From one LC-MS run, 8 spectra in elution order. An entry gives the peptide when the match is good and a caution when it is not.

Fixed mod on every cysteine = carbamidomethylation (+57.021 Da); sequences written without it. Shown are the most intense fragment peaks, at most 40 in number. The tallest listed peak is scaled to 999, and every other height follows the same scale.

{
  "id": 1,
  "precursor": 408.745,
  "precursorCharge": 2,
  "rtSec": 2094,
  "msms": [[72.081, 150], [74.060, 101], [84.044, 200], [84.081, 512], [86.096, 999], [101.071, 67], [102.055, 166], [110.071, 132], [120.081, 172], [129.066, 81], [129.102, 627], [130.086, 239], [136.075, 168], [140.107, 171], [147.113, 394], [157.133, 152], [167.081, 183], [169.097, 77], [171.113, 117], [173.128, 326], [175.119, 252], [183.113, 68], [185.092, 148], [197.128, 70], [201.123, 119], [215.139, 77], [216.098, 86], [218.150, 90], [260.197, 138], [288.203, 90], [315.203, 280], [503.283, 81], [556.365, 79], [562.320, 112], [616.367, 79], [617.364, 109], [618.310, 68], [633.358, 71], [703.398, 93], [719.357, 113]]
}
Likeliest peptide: SLLDQLK
Reliability: 55%
Not ruled out: LSDK(+56.03)GLK, probability 5%; something unlisted, probability 40%
More than one peptide fits the precursor and some of the fragments.
Observed mass: 815.475 Da
Peak annotations (best match): 84.044 immonium Q-NH3, 84.081 immonium K-NH3, 86.096 immonium L/I, 101.071 immonium Q, 129.102 y1-H2O, 130.086 y1-NH3, 147.113 y1, 173.128 a2, 183.113 b2-H2O, 201.123 b2, 260.197 y2, 503.283 y4, 616.367 y5

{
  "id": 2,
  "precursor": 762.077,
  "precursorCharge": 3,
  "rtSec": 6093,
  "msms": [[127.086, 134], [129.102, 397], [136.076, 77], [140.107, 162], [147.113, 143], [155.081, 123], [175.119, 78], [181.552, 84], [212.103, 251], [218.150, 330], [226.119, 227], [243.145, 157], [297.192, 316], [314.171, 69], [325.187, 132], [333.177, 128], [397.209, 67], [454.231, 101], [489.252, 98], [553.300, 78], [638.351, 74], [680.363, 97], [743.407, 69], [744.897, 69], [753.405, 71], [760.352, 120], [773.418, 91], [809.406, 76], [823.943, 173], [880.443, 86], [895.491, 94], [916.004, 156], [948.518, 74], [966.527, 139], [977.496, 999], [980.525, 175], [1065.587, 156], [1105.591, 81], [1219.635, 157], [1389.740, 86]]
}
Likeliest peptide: GPGLEK(+56.03)TGVAVNKPAEFTVDAK
Reliability: 90%
Modified residues: propionylation on K6
Protein: Filamin-A (FLNA, P21333)
Position in protein: 679-700
Observed mass: 2283.209 Da
Peak annotations: 127.086 a2, 129.102 y1-H2O, 147.113 y1, 155.081 b2, 212.103 b3, 218.150 y2, 243.145 int. NK, 297.192 a4, 314.171 int. EK(+56.03), 325.187 b4, 333.177 y3, 397.209 int. PGLE, 454.231 b5, 489.252 y9++, 553.300 y10++, 638.351 b6, 680.363 y6, 773.418 y15++, 809.406 y7, 823.943 y16++, 880.443 y8, 895.491 b9, 916.004 y17++, 948.518 b10-H2O, 966.527 b10, 977.496 y9, 980.525 y18++, 1065.587 b11, 1105.591 y10, 1219.635 y11, 1389.740 y13

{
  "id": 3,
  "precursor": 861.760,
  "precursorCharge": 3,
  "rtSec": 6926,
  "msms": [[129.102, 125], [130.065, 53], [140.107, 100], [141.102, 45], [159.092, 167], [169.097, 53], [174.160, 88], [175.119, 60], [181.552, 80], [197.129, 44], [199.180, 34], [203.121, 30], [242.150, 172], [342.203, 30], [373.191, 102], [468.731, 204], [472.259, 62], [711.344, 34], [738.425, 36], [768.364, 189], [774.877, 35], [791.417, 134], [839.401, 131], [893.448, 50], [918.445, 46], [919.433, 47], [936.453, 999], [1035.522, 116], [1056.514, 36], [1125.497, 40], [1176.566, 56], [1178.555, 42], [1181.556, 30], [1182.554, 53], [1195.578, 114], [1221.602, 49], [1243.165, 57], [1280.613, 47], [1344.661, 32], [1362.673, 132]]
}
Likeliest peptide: AAVMVYDDANKK(+56.03)WVPAGGSTGFSR
Reliability: 35%
Not ruled out: something unlisted, probability 65%
Observed mass: 2582.258 Da
Peak annotations: 141.102 int. PA-CO, 159.092 immonium W, 169.097 int. PA, 175.119 y1, 197.129 int. VP, 242.150 b3, 373.191 b4, 468.731 y10++, 472.259 b5, 711.344 y7, 768.364 y8, 774.877 b13++, 839.401 y9, 918.445 y10-H2O, 919.433 y10-NH3, 936.453 y10, 1035.522 y11, 1056.514 y19++, 1178.555 b11, 1221.602 y12, 1344.661 b12-H2O, 1362.673 b12

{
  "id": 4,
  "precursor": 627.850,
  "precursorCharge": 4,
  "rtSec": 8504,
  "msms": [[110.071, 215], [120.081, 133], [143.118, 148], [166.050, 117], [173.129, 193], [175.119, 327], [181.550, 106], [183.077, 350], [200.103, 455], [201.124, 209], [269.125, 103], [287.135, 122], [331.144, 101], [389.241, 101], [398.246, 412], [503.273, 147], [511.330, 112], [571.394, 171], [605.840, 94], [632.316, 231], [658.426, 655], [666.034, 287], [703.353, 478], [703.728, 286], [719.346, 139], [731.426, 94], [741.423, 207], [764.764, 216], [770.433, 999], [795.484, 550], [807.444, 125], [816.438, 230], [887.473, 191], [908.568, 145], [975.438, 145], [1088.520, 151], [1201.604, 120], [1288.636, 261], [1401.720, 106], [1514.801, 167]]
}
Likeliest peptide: AQSLLSTDREASIDILHSIVK(+56.03)R
Reliability: 35%
Not ruled out: something unlisted, probability 65%
Observed mass: 2507.371 Da
Peak annotations: 110.071 immonium H, 173.129 int. SL-CO, 175.119 y1, 183.077 b2-NH3, 200.103 b2, 201.124 int. SL, 269.125 b3-H2O, 287.135 b3, 389.241 y6-H2O++, 398.246 y6++, 511.330 y8++, 571.394 y4, 658.426 y5, 666.034 y17+++, 703.728 y18+++, 741.423 y19+++, 770.433 y20+++, 795.484 y6, 908.568 y7

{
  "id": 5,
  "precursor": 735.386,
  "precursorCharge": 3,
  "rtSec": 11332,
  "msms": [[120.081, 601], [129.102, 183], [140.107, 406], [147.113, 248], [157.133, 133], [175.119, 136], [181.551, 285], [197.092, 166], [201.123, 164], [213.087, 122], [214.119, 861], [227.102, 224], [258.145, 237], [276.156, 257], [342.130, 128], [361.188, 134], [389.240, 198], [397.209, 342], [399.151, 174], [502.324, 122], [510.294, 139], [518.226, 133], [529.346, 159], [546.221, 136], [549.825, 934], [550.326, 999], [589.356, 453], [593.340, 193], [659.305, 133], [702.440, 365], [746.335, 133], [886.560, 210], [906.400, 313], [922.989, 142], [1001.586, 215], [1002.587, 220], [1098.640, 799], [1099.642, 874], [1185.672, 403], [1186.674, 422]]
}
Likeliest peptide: VNFPEN(+0.98)GFLSPDK(+56.03)LSLLEK
Reliability: 90%
Modified residues: deamidation on N6 and propionylation on K13
Protein: DnaJ homolog subfamily A member 1 (DNAJA1, P31689)
Position in protein: 326-344
Observed mass: 2203.136 Da
Peak annotations: 120.081 immonium F, 129.102 y1-H2O, 147.113 y1, 197.092 b2-NH3, 201.123 int. LS, 213.087 int. PD, 214.119 b2, 227.102 int. PE, 258.145 y2-H2O, 276.156 y2, 342.130 int. PEN(+0.98), 361.188 b3, 389.240 y3, 397.209 int. PDK(+56.03), 399.151 int. PEN(+0.98)G, 502.324 y4, 510.294 int. PDK(+56.03)L, 546.221 int. PEN(+0.98)GF, 549.825 y9++, 550.326 y9++ M+1, 589.356 y5, 593.340 y10++, 659.305 int. PEN(+0.98)GFL, 702.440 y6, 886.560 y7, 906.400 b8, 1001.586 y8, 1002.587 y8 M+1, 1098.640 y9, 1099.642 y9 M+1, 1185.672 y10, 1186.674 y10 M+1

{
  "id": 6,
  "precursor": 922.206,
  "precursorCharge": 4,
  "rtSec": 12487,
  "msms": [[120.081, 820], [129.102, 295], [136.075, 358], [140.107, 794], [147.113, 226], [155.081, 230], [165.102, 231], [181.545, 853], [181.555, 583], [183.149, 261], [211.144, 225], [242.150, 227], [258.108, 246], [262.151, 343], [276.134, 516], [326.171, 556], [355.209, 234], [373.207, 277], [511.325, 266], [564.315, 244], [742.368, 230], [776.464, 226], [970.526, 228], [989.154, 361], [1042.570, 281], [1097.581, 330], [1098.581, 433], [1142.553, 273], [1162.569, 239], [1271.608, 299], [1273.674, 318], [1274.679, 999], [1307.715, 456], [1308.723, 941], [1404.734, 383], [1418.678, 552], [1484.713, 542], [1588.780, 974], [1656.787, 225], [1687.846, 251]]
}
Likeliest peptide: RFQSSAVM(+15.99)ALQEASEAYLVGLFEDTNLCAIHAK
Reliability: 60%
Not ruled out: something unlisted, probability 40%
Observed mass: 3684.795 Da
Peak annotations: 120.081 immonium F, 129.102 y1-H2O, 136.075 immonium Y, 147.113 y1, 355.209 y3, 1142.553 y10, 1271.608 y11, 1418.678 y12, 1588.780 y14, 1687.846 y15

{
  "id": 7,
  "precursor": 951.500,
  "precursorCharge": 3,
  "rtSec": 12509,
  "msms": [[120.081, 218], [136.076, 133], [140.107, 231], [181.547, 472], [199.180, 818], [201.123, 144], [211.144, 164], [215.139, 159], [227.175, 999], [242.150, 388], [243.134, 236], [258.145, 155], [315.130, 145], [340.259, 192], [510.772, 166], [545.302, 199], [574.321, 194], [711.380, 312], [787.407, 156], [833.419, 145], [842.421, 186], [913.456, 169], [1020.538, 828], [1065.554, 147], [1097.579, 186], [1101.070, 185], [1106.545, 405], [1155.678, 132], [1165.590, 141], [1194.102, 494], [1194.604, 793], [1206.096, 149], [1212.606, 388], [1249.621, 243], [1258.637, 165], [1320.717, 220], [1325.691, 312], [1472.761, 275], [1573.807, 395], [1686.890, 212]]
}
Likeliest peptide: unknown
Observed mass: 2851.478 Da

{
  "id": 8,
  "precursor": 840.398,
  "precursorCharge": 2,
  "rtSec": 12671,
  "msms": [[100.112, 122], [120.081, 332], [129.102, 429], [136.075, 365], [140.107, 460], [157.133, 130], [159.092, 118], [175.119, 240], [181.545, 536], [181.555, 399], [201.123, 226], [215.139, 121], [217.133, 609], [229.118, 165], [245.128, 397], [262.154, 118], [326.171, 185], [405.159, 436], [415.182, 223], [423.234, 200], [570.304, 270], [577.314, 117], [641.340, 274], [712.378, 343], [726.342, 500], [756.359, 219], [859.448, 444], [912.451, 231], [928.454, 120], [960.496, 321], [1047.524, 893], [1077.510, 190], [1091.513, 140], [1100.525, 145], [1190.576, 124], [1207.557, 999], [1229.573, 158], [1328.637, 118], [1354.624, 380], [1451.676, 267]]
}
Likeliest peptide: (+27.99)-TVPFCSTFAAFFTR
Reliability: 80%
Not ruled out: T(+27.99)VPFCSTFAAFFTR, probability 5%; something unlisted, probability 15%
The peaks do not settle the modification site.
Protein: Transketolase (TKT, P29401)
Position in protein: 382-395
Observed mass: 1678.781 Da
Peak annotations (best match): 120.081 immonium F, 175.119 y1, 201.123 a2, 217.133 int. PF-CO, 229.118 b2, 245.128 int. PF, 326.171 b3, 405.159 int. PFC, 423.234 y3, 570.304 y4, 641.340 y5, 712.378 y6, 726.342 y12++, 859.448 y7, 960.496 y8, 1047.524 y9, 1207.557 y10, 1354.624 y11, 1451.676 y12

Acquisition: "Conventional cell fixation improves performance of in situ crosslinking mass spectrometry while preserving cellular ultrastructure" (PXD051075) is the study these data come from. The study covers Escherichia coli and Homo sapiens. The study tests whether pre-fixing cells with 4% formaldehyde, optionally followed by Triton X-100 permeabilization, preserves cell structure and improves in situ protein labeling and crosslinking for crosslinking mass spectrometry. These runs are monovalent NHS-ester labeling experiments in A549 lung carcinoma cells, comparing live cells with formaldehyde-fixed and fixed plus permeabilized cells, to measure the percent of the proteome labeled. Sample details: strain: A549; material: cells; treatment: no fixation; dose: 1 mM labeling reagent; time: 30 min labeling; medium: Ham's F-12K with 10% FBS. Cleavage enzyme: trypsin. Spectra were recorded on Orbitrap Eclipse using HCD fragmentation.